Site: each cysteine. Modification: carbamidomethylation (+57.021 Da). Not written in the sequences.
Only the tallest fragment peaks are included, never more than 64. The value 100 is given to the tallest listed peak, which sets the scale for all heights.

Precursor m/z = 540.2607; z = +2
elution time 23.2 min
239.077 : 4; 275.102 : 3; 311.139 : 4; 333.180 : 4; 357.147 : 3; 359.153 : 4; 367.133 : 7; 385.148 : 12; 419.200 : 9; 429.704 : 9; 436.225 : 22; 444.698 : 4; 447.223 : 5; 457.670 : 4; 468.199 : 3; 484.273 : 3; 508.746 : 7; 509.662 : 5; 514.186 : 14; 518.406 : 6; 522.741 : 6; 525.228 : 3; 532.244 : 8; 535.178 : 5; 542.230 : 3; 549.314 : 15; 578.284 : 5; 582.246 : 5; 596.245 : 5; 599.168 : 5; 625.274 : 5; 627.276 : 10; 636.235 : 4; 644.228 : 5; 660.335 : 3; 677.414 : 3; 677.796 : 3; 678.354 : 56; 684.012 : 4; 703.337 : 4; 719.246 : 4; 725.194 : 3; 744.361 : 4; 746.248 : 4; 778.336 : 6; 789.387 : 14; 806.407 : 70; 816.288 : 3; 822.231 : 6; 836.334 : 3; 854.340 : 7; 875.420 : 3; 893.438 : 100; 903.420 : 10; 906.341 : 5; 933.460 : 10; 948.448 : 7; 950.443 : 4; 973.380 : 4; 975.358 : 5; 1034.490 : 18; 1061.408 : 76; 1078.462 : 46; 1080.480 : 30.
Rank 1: WSQEIFNR
Estimated confidence: very high
Modifications: none
Backbone bonds with an ion: 5 of 7
Protein: non-specific serine/threonine protein kinase (PDIGIT_LOCUS13175, A0A9W4XQL0)
Location: 495-502
Protein's organism: Periconia digitata
Measured neutral mass: 1078.507 Da
Identified fragments:
ion	m/z
b3-NH3	385.148
y3-NH3	419.200
y3	436.225
y7^2+	447.223
b4-NH3	514.186
y4	549.314
b5-NH3	627.276
y5-H2O	660.335
y5	678.354
y6-NH3	789.387
y6	806.407
y7-H2O	875.420
y7	893.438

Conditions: Sample origin: Periconia digitata. Conditions of this sample: strain: Y3 (CNCM I-4278); material: mycelium. Protease used: trypsin. Data were collected on timsTOF Pro.